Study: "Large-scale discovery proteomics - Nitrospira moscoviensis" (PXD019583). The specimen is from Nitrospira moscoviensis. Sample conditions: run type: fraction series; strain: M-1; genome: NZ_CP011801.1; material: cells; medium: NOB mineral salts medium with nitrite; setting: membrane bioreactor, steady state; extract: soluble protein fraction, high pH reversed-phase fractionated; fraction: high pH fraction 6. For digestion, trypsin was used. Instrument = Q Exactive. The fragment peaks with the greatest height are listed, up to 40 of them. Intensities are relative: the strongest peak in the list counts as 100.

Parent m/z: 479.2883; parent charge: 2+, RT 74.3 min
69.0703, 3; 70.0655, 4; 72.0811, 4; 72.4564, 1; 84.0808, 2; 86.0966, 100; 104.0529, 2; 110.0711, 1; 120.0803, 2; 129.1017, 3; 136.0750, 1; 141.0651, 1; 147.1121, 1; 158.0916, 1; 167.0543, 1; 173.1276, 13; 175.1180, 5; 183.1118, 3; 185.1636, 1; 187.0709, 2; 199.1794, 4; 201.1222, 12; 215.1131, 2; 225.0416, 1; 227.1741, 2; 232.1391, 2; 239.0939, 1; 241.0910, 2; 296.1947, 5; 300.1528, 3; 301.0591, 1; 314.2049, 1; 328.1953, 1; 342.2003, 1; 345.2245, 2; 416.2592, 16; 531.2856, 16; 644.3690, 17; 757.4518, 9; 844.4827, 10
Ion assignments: 175.1180 [y1], 232.1391 [y2], 345.2245 [y3], 416.2592 [y4], 531.2856 [y5], 644.3690 [y6], 757.4518 [y7], 844.4827 [y8], 201.1222 [b2], 314.2049 [b3], 158.0916 [y1-17], 215.1131 [y2-17], 328.1953 [y3-17], 183.1118 [b2-18], 296.1947 [b3-18], 173.1276 [a2], 187.0709 [DA internal], 199.1794 [IL-28 internal], 227.1741 [IL internal], 300.1528 [LDA internal], 342.2003 [ILD internal], 86.0966 [imm(L/I)]
Interpretation: ISILDALGR, probability 99%
Molecular formula: C42H76N12O13; Error: -3.6 ppm; Explained intensity: 87%; Backbone bonds with an ion: 8 of 8; Protein: Molybdopterin molybdenumtransferase (moeA, A0A0K2GGH8); Residues: 32-40; Organism: Nitrospira moscoviensis; Observed mass: 956.562 Da; Residues the ladder does not order: none